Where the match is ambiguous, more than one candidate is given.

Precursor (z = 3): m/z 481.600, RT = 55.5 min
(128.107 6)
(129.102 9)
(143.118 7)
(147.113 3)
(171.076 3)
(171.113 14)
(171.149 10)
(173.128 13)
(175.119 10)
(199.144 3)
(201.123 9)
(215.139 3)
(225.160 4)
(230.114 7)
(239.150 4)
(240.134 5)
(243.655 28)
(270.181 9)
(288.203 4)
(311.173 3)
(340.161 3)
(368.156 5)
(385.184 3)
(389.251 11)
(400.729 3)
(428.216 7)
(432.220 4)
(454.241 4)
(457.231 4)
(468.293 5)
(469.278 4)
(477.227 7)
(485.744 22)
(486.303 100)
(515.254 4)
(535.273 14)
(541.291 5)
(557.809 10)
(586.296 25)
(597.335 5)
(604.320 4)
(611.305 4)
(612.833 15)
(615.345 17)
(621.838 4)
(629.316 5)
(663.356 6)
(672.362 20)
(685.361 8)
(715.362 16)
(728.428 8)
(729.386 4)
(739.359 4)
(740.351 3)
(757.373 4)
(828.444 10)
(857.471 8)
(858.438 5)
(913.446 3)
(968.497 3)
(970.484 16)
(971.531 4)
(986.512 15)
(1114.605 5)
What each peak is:
m/z 175.119: y1+ +R
m/z 288.203: y2+ +L
m/z 389.251: y3+ +T
m/z 486.303: y4+ +P
m/z 243.655: y4++
m/z 615.345: y5+ +E
m/z 728.428: y6+ +L
m/z 857.471: y7+ +E
m/z 986.512: y8+ +E
m/z 1114.605: y9+ +K
m/z 557.809: y9++
m/z 621.838: y10++ +Q
m/z 672.362: y11++ +T
m/z 201.123: b2+ +VT
m/z 715.362: b6+
m/z 828.444: b7+ +L
m/z 468.293: y4-H2O+
m/z 469.278: y4-NH3+
m/z 597.335: y5-H2O+
m/z 968.497: y8-H2O+
m/z 612.833: y10-H2O++
m/z 663.356: y11-H2O++
m/z 311.173: b3-H2O+
m/z 173.128: a2+
m/z 215.139: int. TL
m/z 230.114: int. TQ
Best candidate: VTQKEELEPTLR [99%]
Mods: none
Formula: C62H107N17O22
Backbone bonds with an ion: 11 of 11
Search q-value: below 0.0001

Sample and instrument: Enzyme: trypsin. Mass spectrometer: Orbitrap Fusion.